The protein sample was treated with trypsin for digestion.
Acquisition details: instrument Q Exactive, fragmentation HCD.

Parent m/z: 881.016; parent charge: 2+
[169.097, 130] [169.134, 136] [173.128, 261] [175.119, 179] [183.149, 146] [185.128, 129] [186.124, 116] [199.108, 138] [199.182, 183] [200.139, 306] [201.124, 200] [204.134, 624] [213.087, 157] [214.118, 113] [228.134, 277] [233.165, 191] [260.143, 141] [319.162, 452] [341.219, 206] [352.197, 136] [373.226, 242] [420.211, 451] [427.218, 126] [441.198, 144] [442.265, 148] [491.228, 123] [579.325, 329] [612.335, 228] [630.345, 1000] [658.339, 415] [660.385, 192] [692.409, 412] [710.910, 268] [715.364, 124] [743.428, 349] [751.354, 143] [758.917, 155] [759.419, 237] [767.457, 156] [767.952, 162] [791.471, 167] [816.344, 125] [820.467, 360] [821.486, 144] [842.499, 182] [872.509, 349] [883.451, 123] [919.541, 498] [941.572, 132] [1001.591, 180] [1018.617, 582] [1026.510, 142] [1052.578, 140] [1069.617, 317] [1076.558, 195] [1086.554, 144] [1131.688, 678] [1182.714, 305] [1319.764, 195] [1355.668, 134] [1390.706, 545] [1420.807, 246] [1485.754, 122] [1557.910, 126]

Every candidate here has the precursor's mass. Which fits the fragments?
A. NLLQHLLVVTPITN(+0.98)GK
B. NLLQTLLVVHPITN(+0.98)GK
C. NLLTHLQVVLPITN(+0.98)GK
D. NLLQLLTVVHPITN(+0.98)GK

C
Matched b and y ions: 11 for A, 11 for B, 24 for C and 11 for D.

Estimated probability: 0.99
Annotation:
| m/z | ion |
|---|---|
| 186.124 | y2-H2O |
| 200.139 | a2 |
| 204.134 | y2 |
| 228.134 | b2 |
| 319.162 | y3 |
| 341.219 | b3 |
| 352.197 | internal LTH |
| 420.211 | y4 |
| 427.218 | internal PITN(+0.98) |
| 442.265 | b4 |
| 579.325 | b5 |
| 612.335 | y6-H2O |
| 630.345 | y6 |
| 660.385 | y12(2+) |
| 692.409 | b6 |
| 710.910 | y13(2+) |
| 743.428 | y7 |
| 767.457 | y14(2+) |
| 767.952 | y14(2+) 13C |
| 820.467 | b7 |
| 842.499 | y8 |
| 872.509 | parent-NH3(2+) |
| 919.541 | b8 |
| 941.572 | y9 |
| 1001.591 | b9-NH3 |
| 1018.617 | b9 |
| 1069.617 | y10 |
| 1131.688 | b10 |
| 1182.714 | y11 |
| 1319.764 | y12 |
| 1420.807 | y13 |
| 1557.910 | b14 |